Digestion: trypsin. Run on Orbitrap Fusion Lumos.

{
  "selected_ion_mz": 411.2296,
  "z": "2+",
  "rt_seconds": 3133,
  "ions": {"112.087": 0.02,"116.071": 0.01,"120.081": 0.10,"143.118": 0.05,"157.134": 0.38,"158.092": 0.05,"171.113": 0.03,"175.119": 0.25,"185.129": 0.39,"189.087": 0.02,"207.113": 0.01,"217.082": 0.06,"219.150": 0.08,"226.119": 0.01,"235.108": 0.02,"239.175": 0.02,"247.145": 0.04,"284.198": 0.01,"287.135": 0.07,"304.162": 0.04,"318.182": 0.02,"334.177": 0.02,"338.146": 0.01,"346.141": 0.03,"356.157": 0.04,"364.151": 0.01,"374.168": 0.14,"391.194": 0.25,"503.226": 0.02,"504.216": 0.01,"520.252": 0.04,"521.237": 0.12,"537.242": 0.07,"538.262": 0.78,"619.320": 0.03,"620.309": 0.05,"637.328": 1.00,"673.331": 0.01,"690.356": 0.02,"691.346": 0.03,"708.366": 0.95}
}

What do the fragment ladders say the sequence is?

Converting the precursor at m/z 411.2296 (2+) to neutral mass gives 820.445 Da.

y series, C-terminal residue first, counted from water plus a proton (19.018):
y1 175.119: +156.101 = R
y2 304.162: +129.043 = E
y3 391.194: +87.032 = S
y4 538.262: +147.068 = F
y5 637.328: +99.066 = V
y6 708.366: +71.038 = A
Delta mass, final y ion to intact peptide (MH+): 113.09 = L/I

b series read N-terminus first; origin at a proton (1.007):
b2 185.129: +184.122 = a gap that could be A + L/I
b3 284.198: +99.069 = V

Peptide match IAVFSER; calc. mass 820.444 Da. Note that the steps do not separate L from I.

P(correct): 0.99
Peak identities: 112.087 imm(R-NH3) | 120.081 imm(F) | 143.118 int AV-CO | 157.134 a2 | 158.092 y1-NH3 | 171.113 int AV | 175.119 y1 | 185.129 b2 | 189.087 int SE-CO | 207.113 int FS-CO | 217.082 int SE | 219.150 int VF-CO | 235.108 int FS | 247.145 int VF | 284.198 b3 | 287.135 y2-NH3 | 304.162 y2 | 318.182 int AVF | 334.177 int VFS | 346.141 int FSE-H2O | 364.151 int FSE | 374.168 y3-NH3 | 391.194 y3 | 520.252 y4-H2O | 521.237 y4-NH3 | 538.262 y4 | 619.320 y5-H2O | 620.309 y5-NH3 | 637.328 y5 | 690.356 y6-H2O | 691.346 y6-NH3 | 708.366 y6